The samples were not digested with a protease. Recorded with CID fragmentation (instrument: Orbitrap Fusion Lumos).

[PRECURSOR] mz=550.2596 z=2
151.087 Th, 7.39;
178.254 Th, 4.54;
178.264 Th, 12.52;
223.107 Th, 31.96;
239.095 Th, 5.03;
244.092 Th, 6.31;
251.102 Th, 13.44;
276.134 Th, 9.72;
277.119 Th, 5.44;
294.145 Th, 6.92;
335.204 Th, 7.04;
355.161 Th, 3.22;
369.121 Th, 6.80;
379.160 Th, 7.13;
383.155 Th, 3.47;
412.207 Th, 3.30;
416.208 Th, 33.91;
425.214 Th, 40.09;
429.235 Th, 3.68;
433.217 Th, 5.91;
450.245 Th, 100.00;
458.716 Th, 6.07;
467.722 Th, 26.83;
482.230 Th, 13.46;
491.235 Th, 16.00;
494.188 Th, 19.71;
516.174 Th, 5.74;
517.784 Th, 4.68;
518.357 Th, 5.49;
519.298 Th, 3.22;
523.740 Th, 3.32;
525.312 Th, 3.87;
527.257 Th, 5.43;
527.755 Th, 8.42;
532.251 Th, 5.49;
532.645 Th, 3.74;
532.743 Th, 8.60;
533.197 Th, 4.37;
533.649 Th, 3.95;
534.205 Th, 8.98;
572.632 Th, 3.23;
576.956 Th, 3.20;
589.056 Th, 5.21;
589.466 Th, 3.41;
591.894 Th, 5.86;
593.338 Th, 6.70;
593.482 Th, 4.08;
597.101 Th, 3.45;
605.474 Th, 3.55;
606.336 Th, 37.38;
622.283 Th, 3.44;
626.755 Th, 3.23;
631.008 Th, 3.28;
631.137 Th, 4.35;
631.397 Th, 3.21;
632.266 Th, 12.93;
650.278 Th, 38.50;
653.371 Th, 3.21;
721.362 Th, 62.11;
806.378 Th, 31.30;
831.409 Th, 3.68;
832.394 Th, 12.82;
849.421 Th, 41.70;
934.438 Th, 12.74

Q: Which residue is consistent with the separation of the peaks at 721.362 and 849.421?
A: Observed difference: 128.059. Matching residue: glutamine (Q). Residue mass: 128.059.

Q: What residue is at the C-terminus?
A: Phenylalanine, symbol F.

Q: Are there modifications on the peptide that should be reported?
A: Modifications to report: none.

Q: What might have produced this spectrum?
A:
- SYQDGVRQF, probability 0.99

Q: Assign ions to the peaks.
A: y3 at 450.245; y6 at 721.362; y7 at 849.421; y7^2 at 425.214; b6 at 650.278; y5 at 606.336; y7-18^2 at 416.208; a2 at 223.107; b7 at 806.378; b8^2 at 467.722; b4 at 494.188; b2 at 251.102; b6-18 at 632.266; y7-17 at 832.394; b8 at 934.438; y2-18 at 276.134; b3 at 379.160; y2 at 294.145; QD internal at 244.092; b8-18^2 at 458.716; y3-17 at 433.217; y2-17 at 277.119; b5-18 at 533.197; y7-18 at 831.409; a6 at 622.283